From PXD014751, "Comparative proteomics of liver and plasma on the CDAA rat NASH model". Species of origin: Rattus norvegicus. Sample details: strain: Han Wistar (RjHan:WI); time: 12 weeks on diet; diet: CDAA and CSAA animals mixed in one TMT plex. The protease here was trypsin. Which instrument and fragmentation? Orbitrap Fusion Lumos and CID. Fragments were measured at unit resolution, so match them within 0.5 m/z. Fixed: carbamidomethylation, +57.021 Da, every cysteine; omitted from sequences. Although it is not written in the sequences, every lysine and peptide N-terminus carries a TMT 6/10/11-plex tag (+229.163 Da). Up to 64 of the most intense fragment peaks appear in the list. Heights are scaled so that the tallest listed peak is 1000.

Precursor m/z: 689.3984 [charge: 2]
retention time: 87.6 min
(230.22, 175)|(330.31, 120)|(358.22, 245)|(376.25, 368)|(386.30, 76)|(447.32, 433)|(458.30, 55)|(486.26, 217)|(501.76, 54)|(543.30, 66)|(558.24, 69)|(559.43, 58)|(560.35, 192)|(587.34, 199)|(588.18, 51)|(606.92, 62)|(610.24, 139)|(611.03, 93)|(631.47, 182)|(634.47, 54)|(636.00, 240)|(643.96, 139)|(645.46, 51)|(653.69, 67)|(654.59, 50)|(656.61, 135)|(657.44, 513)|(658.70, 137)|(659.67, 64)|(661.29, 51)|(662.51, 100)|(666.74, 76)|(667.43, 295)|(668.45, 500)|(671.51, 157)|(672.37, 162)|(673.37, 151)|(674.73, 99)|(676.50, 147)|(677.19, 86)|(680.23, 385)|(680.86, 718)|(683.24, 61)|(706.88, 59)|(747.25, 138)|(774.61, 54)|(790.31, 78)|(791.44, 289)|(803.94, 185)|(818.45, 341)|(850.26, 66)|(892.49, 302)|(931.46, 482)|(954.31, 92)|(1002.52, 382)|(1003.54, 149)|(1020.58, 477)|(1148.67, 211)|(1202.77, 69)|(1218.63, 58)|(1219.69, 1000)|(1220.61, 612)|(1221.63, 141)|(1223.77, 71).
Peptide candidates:
  QQTCAIAK - very high
Mods: only the fixed ones
Elemental formula: C53[13C]8H106N14[15N]2O17S
Error: -2.1 ppm
Share of listed intensity explained: 43%
Backbone bonds with an ion: 7 of 7
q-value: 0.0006
Precursor neutral mass: 1376.782 Da
Residues the ladder does not order: none
Identified fragments: {"y1": 376.25, "y2": 447.32, "y3": 560.35, "y4": 631.47, "y5": 791.44, "y6": 892.49, "y7": 1020.58, "b1": 358.22, "b2": 486.26, "b3": 587.34, "b4": 747.25, "b5": 818.45, "b6": 931.46, "b7": 1002.52, "y3-NH3": 543.30, "a1": 330.31, "a2": 458.30, "a5": 790.31, "precursor-H2O²⁺": 680.86, "b3+i": 588.18}